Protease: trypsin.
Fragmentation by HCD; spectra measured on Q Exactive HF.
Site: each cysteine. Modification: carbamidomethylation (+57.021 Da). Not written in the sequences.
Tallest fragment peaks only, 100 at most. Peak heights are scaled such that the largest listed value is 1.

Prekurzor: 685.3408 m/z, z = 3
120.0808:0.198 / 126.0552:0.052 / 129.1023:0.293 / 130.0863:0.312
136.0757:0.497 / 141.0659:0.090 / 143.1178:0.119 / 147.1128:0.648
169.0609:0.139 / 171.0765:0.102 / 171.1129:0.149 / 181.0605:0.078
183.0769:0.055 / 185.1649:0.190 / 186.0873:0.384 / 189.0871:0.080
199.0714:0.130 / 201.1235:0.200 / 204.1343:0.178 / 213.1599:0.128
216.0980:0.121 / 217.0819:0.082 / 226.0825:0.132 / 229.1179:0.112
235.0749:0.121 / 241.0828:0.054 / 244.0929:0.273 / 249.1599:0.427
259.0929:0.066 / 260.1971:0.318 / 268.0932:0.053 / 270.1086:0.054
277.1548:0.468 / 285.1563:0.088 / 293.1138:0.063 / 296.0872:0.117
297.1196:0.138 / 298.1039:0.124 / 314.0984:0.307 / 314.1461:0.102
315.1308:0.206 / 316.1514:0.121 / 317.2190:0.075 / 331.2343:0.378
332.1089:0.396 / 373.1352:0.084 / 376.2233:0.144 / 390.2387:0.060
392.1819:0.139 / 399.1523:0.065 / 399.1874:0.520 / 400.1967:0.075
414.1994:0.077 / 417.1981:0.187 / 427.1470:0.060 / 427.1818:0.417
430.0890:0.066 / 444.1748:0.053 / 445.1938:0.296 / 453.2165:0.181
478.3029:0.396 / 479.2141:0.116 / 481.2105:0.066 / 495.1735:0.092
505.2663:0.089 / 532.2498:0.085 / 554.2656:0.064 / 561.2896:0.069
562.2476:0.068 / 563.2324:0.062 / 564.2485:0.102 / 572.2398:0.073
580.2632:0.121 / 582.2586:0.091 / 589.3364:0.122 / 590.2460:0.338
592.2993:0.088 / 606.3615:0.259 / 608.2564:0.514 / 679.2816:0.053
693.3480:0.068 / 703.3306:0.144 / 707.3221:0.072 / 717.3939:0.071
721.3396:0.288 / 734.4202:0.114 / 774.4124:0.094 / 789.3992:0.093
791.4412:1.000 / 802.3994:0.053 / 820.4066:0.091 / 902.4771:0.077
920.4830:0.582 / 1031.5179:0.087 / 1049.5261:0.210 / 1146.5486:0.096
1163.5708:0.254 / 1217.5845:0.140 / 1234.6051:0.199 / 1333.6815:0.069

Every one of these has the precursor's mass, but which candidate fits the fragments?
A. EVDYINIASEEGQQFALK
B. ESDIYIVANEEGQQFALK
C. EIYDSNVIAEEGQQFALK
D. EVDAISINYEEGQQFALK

Answer: B

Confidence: 99%
Identified fragments: 791.4412: y7 | 147.1128: y1 | 920.4830: y8 | 608.2564: b5 | 136.0757: immonium Y | 277.1548: internal IY | 249.1599: internal IY-CO | 427.1818: b4-H2O | 478.3029: y4 | 332.1089: b3 | 186.0873: internal AN | 331.2343: y3 | 590.2460: b5-H2O | 260.1971: y2 | 130.0863: y1-NH3 | 314.0984: b3-H2O | 445.1938: b4 | 129.1023: y1-H2O | 721.3396: b6 | 244.0929: internal NE | 606.3615: y5 | 1163.5708: y10 | 1049.5261: y9 | 315.1308: internal ANE | 201.1235: internal DI-CO | 1234.6051: y11 | 120.0808: immonium F | 185.1649: internal IV-CO | 417.1981: a4 | 171.1129: internal VA | 376.2233: internal YIV | 703.3306: b6-H2O | 1217.5845: y11-NH3 | 392.1819: internal DIY | 297.1196: internal ANE-H2O | 226.0825: internal NE-H2O | 199.0714: b2-H2O | 213.1599: internal IV | 589.3364: y5-NH3 | 580.2632: a5 | 216.0980: internal NE-CO | 316.1514: internal SDI | 143.1178: internal VA-CO | 479.2141: internal SDIY | 734.4202: y6 | 229.1179: internal DI | 314.1461: internal GQQ | 1146.5486: y10-NH3 | 774.4124: y7-NH3 | 820.4066: b7 | 505.2663: internal DIYI | 285.1563: internal VAN | 1031.5179: y9-H2O | 373.1352: internal NEE | 217.0819: b2 | 189.0871: a2 | 414.1994: internal VANE | 902.4771: y8-H2O | 717.3939: y6-NH3 | 1333.6815: y12 | 693.3480: a6 | 259.0929: internal EE | 390.2387: internal IYI | 241.0828: internal EE-H2O | 802.3994: b7-H2O | 444.1748: internal ANEE